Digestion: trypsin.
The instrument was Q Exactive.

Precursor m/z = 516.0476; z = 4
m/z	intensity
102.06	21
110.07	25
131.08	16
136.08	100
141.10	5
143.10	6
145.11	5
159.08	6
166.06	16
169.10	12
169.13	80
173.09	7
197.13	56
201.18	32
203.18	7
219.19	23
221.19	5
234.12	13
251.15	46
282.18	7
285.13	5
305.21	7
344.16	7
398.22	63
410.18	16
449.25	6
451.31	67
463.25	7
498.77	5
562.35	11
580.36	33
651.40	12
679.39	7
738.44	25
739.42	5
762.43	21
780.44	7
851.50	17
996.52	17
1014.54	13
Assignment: IHFPLATYAPVISAEK(itraq8)
Assignment confidence: 0.99
Mods: an iTRAQ 8-plex tag on K16; Calculated mass: 2060.1613 Da; Precursor mass error: -0.0 ppm; Share of listed intensity explained: 83%; Backbone bonds with an ion: 10 of 15; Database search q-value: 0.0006; Order not shown by the fragments: I1-H2, P4-A6, Y8-A9, P10-V11
Peaks accounted for: 451.31 [y1], 580.36 [y2], 651.40 [y3], 738.44 [y4], 851.50 [y5], 251.15 [b2], 398.22 [b3], 679.39 [b6], 780.44 [b7], 1014.54 [b9], 562.35 [y2-H2O], 762.43 [b7-H2O], 463.25 [b8-H2O²⁺], 996.52 [b9-H2O], 498.77 [b9-H2O²⁺], 131.08 [internal SA-CO], 141.10 [internal AP-CO], 159.08 [internal SA], 169.10 [internal AP], 169.13 [internal PV-CO], 173.09 [internal AT], 197.13 [internal PV], 282.18 [internal PLA], 285.13 [internal HF], 102.06 [imm E], 110.07 [imm H], 136.08 [imm Y], 305.21 [tag ion]